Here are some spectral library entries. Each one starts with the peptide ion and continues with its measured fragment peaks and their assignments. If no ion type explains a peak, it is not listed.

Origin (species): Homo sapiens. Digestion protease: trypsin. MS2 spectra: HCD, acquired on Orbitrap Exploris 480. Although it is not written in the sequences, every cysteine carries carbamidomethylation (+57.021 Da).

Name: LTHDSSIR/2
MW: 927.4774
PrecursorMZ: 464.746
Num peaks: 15
158.092 2 y1-17
175.119 12 y1
187.144 12 a2
215.139 6 b2
334.187 4 b3-18
348.675 2 y6-18^2
352.198 3 b3
357.680 100 y6^2
399.198 6 y7-18^2
408.204 36 y7^2
455.740 6 prec-18^2
462.267 17 y4
577.294 40 y5
714.352 27 y6
815.399 7 y7
Confidence: confident